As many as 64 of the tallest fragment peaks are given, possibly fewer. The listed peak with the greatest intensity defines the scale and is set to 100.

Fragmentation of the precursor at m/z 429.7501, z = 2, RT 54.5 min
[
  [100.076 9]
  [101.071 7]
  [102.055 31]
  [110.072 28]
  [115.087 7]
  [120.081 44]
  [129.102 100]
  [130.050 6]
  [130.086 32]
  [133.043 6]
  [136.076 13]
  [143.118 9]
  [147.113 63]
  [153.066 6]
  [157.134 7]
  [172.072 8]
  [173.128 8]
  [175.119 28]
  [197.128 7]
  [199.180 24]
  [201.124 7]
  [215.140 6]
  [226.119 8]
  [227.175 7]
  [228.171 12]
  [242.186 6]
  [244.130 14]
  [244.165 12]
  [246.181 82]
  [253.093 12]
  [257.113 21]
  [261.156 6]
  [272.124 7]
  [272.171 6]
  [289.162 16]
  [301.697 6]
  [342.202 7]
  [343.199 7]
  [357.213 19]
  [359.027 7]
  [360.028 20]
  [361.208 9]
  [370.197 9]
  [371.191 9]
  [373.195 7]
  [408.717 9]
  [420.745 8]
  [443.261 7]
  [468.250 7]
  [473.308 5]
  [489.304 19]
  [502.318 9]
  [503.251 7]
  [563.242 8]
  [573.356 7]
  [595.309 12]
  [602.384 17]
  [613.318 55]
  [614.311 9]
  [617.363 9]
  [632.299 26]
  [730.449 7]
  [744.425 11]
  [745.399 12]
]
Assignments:
147.113	y1
246.181	y2
361.208	y3
489.304	y4
602.384	y5
301.697	y5++
257.113	b2
370.197	b3
613.318	b5
129.102	y1-H2O
130.086	y1-NH3
228.171	y2-H2O
343.199	y3-H2O
357.213	y6-H2O++
595.309	b5-H2O
100.076	a1
342.202	a3
420.745	parent-H2O++
102.055	Imm-E
Leading candidate: (+27.99)-VEIKDVK (prob. 0.90)
Chemical formula: C38H67N9O13 | Calculated monoisotopic mass: 857.4858 Da | Error: -0.2 ppm | Explained intensity: 51% | Bond coverage: 5 of 6 | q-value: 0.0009 | Protein: Stomatin (Stom, P54116) | Location: 192-198 | Observed mass: 857.486 Da

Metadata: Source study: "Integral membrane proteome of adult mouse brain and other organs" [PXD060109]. Taxon: Mus musculus. The sample was digested using trypsin.